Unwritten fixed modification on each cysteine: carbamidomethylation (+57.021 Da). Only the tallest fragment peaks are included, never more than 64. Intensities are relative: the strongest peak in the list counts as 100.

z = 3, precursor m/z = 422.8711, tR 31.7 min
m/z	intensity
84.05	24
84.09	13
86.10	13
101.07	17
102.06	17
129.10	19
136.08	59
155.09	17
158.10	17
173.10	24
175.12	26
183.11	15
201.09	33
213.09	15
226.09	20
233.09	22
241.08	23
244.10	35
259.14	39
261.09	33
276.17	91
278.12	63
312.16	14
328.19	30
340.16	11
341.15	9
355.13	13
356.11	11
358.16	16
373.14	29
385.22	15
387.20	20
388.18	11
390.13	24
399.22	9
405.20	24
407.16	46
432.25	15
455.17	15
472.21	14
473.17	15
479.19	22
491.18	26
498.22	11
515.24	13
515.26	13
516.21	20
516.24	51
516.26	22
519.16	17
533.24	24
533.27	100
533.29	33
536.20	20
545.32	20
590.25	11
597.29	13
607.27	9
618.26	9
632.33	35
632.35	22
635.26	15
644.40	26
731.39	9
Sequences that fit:
- YNEEVVQETR	high, 99%
Explained intensity: 52% | Cleavages seen: 8 of 9 | Precursor neutral mass: 1265.591 Da
Assigned peaks: {"136.08": "imm. Y", "158.10": "y1-NH3", "175.12": "y1", "259.14": "y2-NH3", "261.09": "b2-NH3", "276.17": "y2", "278.12": "b2", "328.19": "internal EVV", "355.13": "internal NEE-H2O", "373.14": "internal NEE", "387.20": "y3-H2O", "388.18": "y3-NH3", "390.13": "b3-NH3", "405.20": "y3", "407.16": "b3", "515.26": "y4-H2O", "516.24": "y4-NH3", "519.16": "b4-NH3", "533.27": "y4", "536.20": "b4", "607.27": "a5", "632.33": "y5", "635.26": "b5"}

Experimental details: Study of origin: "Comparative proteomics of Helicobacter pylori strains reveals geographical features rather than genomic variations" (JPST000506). Experimental condition: organism: Helicobacter pylori. Proteolytic enzyme: trypsin.